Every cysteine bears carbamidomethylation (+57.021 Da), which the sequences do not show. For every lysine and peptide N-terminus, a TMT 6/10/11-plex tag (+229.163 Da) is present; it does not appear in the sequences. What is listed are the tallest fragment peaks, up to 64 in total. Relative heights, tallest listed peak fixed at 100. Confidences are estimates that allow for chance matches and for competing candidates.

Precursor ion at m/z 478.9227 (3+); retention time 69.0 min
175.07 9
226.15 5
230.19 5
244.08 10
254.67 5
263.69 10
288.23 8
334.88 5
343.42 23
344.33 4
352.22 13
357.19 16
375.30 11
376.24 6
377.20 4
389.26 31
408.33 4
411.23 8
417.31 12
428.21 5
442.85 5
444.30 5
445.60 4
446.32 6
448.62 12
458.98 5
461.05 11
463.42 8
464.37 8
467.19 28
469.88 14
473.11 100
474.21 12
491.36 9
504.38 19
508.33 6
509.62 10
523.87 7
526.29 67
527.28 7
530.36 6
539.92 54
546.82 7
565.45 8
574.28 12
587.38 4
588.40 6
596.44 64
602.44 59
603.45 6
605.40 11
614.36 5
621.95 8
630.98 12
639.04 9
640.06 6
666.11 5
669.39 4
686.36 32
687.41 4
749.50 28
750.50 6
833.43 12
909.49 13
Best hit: IMQFCHTLR
Certainty: 99%
Competing matches: none
Modifications: only the fixed ones | Formula: C60[13C]4H104N17[15N]O15S2 | Precursor mass error: -0.8 ppm | From protein: FH1/FH2 domain-containing protein 1 (FHOD1, Q9Y613) | Order not shown by the fragments: M2-Q3
What each peak is: y1 (175.07); y2 (288.23); y3 (389.26); y4 (526.29); y4^2 (263.69); y5 (686.36); y6 (833.43); y6^2 (417.31); y8^2 (546.82); b3 (602.44); b4 (749.50); b4^2 (375.30); b5 (909.49); b6^2 (523.87); b7^2 (574.28); b8^2 (630.98); y4-18 (508.33); b7-18^2 (565.45); b1 or y5^2 (343.42); precursor-18^3 (473.11); y4 iso1 (527.28); b3 iso1 (603.45); y5 iso1 (687.41); b4 iso1 (750.50)

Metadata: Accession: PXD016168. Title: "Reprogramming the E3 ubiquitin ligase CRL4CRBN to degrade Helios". Sample organism: Homo sapiens. Experimental condition: run type: fraction series; strain: Jurkat; material: cells; health: T-cell acute lymphoblastic leukemia cell line; time: 4 hours; tmt channels: vehicle (DMSO) x3, ALV1 1 µM, ALV2 1 µM; fraction: 23. The sample was digested using trypsin. The instrument in this experiment was Orbitrap Fusion Lumos; ions were fragmented by CID. Fragments were measured at unit resolution, so match them within 0.5 m/z.